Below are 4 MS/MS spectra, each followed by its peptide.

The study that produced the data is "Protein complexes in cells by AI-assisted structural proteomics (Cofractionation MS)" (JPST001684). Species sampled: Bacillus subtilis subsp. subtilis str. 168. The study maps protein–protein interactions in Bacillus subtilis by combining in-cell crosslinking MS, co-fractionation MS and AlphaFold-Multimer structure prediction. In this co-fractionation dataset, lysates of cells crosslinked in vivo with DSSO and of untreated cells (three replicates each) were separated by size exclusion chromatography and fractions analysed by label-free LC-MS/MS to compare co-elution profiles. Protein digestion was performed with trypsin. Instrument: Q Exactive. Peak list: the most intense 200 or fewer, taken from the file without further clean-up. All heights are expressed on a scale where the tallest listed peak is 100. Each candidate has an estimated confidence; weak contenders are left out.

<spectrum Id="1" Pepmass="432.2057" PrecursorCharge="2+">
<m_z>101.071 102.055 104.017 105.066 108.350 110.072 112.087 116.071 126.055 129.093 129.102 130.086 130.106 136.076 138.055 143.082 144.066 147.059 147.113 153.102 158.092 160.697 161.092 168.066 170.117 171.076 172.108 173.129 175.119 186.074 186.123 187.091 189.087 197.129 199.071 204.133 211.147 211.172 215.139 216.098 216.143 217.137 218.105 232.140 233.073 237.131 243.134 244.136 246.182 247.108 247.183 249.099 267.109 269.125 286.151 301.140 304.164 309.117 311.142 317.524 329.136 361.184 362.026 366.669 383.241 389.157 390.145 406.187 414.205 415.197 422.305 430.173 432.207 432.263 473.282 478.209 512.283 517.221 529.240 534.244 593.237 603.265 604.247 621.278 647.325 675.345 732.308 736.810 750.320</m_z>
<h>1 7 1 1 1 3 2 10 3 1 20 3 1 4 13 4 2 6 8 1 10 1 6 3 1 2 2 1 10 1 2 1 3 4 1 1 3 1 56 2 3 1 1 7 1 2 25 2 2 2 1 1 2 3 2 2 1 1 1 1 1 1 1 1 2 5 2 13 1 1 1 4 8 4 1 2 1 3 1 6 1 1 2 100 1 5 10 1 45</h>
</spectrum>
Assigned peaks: 101.071 = Q immonium, 102.055 = E immonium, 112.087 = R-NH3 immonium, 158.092 = y1-NH3, 175.119 = y1, 215.139 = a2, 216.098 = internal-SQ, 216.143 = a2+i, 232.140 = y2, 243.134 = b2, 244.136 = b2+i, 311.142 = y5²⁺, 389.157 = y3-NH3, 390.145 = internal-SQC[+71.0371], 406.187 = y3, 432.207 = prec²⁺, 517.221 = y4-NH3, 534.244 = y4, 603.265 = y5-H2O, 604.247 = y5-NH3, 621.278 = y5, 732.308 = y6-H2O, 750.320 = y6
Call: IESQC[+71.0371]GR (fairly confident)

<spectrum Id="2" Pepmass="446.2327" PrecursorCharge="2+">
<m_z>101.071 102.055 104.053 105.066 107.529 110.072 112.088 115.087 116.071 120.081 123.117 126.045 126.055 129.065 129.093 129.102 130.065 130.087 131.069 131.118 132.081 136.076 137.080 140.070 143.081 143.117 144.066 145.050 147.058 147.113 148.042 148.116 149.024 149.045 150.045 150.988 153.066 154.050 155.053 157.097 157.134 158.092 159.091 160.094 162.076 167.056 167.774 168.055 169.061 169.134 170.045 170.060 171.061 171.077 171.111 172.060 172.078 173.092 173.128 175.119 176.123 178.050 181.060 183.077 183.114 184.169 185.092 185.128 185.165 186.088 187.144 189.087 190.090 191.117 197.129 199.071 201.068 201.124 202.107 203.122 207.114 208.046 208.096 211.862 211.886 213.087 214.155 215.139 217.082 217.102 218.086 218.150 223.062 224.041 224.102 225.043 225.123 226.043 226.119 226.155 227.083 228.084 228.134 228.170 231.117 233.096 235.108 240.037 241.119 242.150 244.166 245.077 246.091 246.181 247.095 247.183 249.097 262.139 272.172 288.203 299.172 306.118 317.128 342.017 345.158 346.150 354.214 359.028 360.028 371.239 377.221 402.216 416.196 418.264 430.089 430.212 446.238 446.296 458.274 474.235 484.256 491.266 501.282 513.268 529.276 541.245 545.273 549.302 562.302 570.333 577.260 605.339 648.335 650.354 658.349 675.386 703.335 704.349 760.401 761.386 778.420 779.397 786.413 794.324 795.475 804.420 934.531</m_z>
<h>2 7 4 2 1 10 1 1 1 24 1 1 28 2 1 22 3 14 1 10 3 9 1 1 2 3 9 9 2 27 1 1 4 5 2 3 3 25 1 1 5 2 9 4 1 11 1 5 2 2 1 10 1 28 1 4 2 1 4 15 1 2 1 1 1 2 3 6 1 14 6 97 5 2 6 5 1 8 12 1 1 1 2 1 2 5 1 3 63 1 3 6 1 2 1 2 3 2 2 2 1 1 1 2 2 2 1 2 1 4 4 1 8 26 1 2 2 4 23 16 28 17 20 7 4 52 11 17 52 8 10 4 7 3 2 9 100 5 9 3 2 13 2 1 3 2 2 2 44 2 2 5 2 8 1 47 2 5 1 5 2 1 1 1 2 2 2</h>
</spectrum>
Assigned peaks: 102.055 = E immonium, 104.053 = M immonium, 129.102 = y1-H2O, 130.087 = y1-NH3, 147.113 = y1, 148.116 = y1+i, 189.087 = a2, 190.090 = a2+i, 199.071 = b2-H2O, 217.082 = b2, 218.086 = b2+i, 228.170 = y2-H2O, 246.181 = y2, 247.183 = y2+i, 299.172 = internal-IAN, 317.128 = internal-ANM, 345.158 = internal-NMV, 377.221 = y3, 416.196 = internal-ANMV, 430.212 = internal-IANM, 474.235 = y4-NH3, 491.266 = y4, 545.273 = y5-NH3, 562.302 = y5, 675.386 = y6, 786.413 = y7-H2O
Call: SEIANMVK (confident)
Elemental formula: C37H66N10O13S
Theoretical neutral mass: 890.4532 Da
Residues the ladder does not order: S1-E2

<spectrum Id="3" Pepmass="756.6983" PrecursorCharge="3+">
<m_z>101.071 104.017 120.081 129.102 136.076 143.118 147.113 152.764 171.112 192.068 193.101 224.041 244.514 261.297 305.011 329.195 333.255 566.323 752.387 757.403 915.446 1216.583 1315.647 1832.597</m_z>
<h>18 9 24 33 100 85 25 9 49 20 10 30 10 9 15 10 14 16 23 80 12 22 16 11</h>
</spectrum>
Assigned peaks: 101.071 = Q immonium, 129.102 = y1-H2O, 136.076 = Y immonium, 143.118 = a2, 147.113 = y1, 171.112 = b2, 566.323 = y4, 752.387 = y6, 915.446 = y7, 1216.583 = y10, 1315.647 = y11
Call: VAGGYYDQVVSDVYADYQKK (fairly confident)
Elemental formula: C103H150N24O34
Theoretical neutral mass: 2267.0746 Da
Residues the ladder does not order: V1-A2, G3-V9, S11-V13, A15-D16, Y17-K19

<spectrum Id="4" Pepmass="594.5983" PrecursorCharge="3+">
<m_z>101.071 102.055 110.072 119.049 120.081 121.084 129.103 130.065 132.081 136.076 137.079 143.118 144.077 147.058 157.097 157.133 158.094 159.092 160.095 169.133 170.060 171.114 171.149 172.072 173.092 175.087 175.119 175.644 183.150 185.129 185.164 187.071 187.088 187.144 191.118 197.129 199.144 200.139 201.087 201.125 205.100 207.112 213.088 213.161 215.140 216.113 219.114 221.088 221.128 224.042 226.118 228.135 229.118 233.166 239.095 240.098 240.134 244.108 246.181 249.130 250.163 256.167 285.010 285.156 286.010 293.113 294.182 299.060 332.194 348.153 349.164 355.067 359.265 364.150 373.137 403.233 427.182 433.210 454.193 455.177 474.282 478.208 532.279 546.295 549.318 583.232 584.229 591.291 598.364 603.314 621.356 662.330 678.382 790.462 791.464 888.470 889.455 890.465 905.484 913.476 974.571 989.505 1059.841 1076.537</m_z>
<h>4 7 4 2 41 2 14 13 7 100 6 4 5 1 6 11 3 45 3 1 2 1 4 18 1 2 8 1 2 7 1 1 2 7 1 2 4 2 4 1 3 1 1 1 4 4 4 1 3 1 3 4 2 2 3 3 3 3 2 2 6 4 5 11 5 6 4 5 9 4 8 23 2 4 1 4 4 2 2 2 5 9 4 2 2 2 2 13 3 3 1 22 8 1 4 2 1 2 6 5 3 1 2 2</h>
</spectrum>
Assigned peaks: 101.071 = a1, 102.055 = E immonium, 120.081 = F immonium, 121.084 = F immonium+i, 158.094 = y1-NH3, 159.092 = W immonium, 160.095 = W immonium+i, 175.087 = y2²⁺, 175.119 = y1, 240.098 = b2-H2O, 349.164 = y2, 373.137 = b3, 454.193 = b4-H2O, 455.177 = b4-NH3, 478.208 = y3, 583.232 = b5-H2O, 584.229 = b5-NH3, 591.291 = y4, 662.330 = y5
Call: QEDVEFEGWAIEC[+71.0371]R (fairly confident)